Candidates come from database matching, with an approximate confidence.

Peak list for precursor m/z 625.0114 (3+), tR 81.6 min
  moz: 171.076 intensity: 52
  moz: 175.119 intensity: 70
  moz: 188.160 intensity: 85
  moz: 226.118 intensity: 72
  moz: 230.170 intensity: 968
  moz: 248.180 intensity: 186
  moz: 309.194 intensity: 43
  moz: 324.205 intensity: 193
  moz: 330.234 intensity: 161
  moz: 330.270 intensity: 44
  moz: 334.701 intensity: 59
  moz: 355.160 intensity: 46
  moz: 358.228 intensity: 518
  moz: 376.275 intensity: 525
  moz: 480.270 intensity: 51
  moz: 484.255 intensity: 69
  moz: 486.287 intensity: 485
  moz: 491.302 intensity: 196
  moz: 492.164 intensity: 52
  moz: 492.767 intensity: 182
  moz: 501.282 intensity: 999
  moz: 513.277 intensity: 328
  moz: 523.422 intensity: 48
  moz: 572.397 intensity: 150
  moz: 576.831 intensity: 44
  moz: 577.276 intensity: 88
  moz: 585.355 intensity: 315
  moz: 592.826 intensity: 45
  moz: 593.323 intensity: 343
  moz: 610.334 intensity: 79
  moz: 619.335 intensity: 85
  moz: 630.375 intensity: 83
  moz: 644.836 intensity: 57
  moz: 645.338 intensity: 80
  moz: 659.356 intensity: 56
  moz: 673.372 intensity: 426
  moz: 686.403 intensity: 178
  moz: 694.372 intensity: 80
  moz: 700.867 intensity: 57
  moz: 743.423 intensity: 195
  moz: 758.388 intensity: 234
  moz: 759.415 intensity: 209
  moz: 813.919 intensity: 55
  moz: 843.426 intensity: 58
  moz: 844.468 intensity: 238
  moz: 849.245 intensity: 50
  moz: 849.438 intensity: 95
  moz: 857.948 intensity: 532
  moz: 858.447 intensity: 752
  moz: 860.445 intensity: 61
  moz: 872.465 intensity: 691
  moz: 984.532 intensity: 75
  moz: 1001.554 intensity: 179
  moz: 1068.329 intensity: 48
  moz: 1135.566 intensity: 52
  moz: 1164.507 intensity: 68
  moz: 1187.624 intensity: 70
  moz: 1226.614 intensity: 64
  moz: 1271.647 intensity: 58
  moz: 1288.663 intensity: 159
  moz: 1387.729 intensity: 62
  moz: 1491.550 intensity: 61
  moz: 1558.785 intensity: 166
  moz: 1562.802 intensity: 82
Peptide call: (tmt)-QQVTGEPQERDK(tmt)
Confidence: near certain, 99%
Precursor mass error: +0.9 ppm | Bonds covered: 9 of 11 | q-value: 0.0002 | Source protein: Alpha-hemoglobin-stabilizing protein (AHSP, Q9NZD4) | Location: 54-65
Peak assignments:
  moz: 171.076 intensity: 52 assignment: unassigned
  moz: 175.119 intensity: 70 assignment: unassigned
  moz: 188.160 intensity: 85 assignment: unassigned
  moz: 226.118 intensity: 72 assignment: int PQ
  moz: 230.170 intensity: 968 assignment: whole tag
  moz: 248.180 intensity: 186 assignment: unassigned
  moz: 309.194 intensity: 43 assignment: unassigned
  moz: 324.205 intensity: 193 assignment: y3^2+
  moz: 330.234 intensity: 161 assignment: a1
  moz: 330.270 intensity: 44 assignment: unassigned
  moz: 334.701 intensity: 59 assignment: unassigned
  moz: 355.160 intensity: 46 assignment: int EPQ
  moz: 358.228 intensity: 518 assignment: b1
  moz: 376.275 intensity: 525 assignment: y1
  moz: 480.270 intensity: 51 assignment: unassigned
  moz: 484.255 intensity: 69 assignment: unassigned
  moz: 486.287 intensity: 485 assignment: b2
  moz: 491.302 intensity: 196 assignment: y2
  moz: 492.164 intensity: 52 assignment: unassigned
  moz: 492.767 intensity: 182 assignment: y6-NH3^2+
  moz: 501.282 intensity: 999 assignment: y6^2+
  moz: 513.277 intensity: 328 assignment: unassigned
  moz: 523.422 intensity: 48 assignment: unassigned
  moz: 572.397 intensity: 150 assignment: unassigned
  moz: 576.831 intensity: 44 assignment: unassigned
  moz: 577.276 intensity: 88 assignment: unassigned
  moz: 585.355 intensity: 315 assignment: b3
  moz: 592.826 intensity: 45 assignment: unassigned
  moz: 593.323 intensity: 343 assignment: unassigned
  moz: 610.334 intensity: 79 assignment: unassigned
  moz: 619.335 intensity: 85 assignment: prec-NH3^3+
  moz: 630.375 intensity: 83 assignment: y3-NH3
  moz: 644.836 intensity: 57 assignment: y9^2+
  moz: 645.338 intensity: 80 assignment: y9^2+ isotope
  moz: 659.356 intensity: 56 assignment: unassigned
  moz: 673.372 intensity: 426 assignment: unassigned
  moz: 686.403 intensity: 178 assignment: b4
  moz: 694.372 intensity: 80 assignment: y10^2+
  moz: 700.867 intensity: 57 assignment: unassigned
  moz: 743.423 intensity: 195 assignment: b5
  moz: 758.388 intensity: 234 assignment: unassigned
  moz: 759.415 intensity: 209 assignment: y4-NH3
  moz: 813.919 intensity: 55 assignment: unassigned
  moz: 843.426 intensity: 58 assignment: unassigned
  moz: 844.468 intensity: 238 assignment: a6
  moz: 849.245 intensity: 50 assignment: unassigned
  moz: 849.438 intensity: 95 assignment: unassigned
  moz: 857.948 intensity: 532 assignment: unassigned
  moz: 858.447 intensity: 752 assignment: unassigned
  moz: 860.445 intensity: 61 assignment: unassigned
  moz: 872.465 intensity: 691 assignment: b6
  moz: 984.532 intensity: 75 assignment: y6-NH3
  moz: 1001.554 intensity: 179 assignment: y6
  moz: 1068.329 intensity: 48 assignment: unassigned
  moz: 1135.566 intensity: 52 assignment: unassigned
  moz: 1164.507 intensity: 68 assignment: unassigned
  moz: 1187.624 intensity: 70 assignment: y8
  moz: 1226.614 intensity: 64 assignment: b9
  moz: 1271.647 intensity: 58 assignment: y9-NH3
  moz: 1288.663 intensity: 159 assignment: y9
  moz: 1387.729 intensity: 62 assignment: y10
  moz: 1491.550 intensity: 61 assignment: unassigned
  moz: 1558.785 intensity: 166 assignment: unassigned
  moz: 1562.802 intensity: 82 assignment: unassigned

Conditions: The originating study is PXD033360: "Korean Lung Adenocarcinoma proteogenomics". Material from Homo sapiens was analysed. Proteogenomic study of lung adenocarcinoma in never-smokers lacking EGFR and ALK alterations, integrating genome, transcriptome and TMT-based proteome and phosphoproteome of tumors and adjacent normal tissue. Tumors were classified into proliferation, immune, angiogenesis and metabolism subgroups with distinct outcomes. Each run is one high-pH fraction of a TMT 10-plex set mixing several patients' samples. The sample: material: lung tissue; clinical group: never-smoker lung adenocarcinoma without EGFR or ALK alteration; extract: tryptic peptides, high-pH reversed-phase fraction, global proteome; fraction: 21. The proteins were cleaved with trypsin. Precursors were fragmented using HCD; instrument: Q Exactive.